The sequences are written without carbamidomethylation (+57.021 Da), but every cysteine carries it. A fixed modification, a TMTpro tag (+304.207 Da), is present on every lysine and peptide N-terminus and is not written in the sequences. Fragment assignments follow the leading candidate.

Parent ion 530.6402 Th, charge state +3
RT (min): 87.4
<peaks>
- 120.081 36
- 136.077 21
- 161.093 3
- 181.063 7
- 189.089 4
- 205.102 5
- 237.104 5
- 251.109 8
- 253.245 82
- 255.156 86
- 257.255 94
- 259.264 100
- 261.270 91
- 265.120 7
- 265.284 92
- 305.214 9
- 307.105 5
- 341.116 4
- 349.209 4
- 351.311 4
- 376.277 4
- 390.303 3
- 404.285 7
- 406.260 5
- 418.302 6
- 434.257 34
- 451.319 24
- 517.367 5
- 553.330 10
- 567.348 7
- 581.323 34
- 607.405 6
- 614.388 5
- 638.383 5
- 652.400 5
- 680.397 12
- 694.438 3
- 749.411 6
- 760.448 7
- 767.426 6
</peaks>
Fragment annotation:
  451.319 y1 +K
  607.405 y3 +GV
  694.438 y4 +S
  434.257 b1 +E
  581.323 b2 +F
  680.397 b3 +V
  767.426 b4 +S
  749.411 b4-H2O
  406.260 a1
  553.330 a2
  652.400 a3
  120.081 immonium F
  305.214 intact tag
Peptide candidates:
1) EFVSESGVK | 99%
PTMs: only the fixed ones; Formula: C59[13C]14H118N12[15N]4O22; Monoisotopic mass: 1588.8958 Da; Share of listed intensity explained: 22%; Bond coverage: 7 of 8; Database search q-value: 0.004; Observed mass: 1588.899 Da

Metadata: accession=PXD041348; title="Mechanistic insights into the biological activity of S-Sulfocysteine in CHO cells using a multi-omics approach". The origin of the sample is Cricetulus griseus. Recorded for this sample: run type: fraction series; strain: CHO-K1 GS; material: cells; extract: tryptic peptides, high pH reversed-phase fraction; fraction: fraction 2. Proteolytic enzyme: trypsin. The instrument was timsTOF Pro.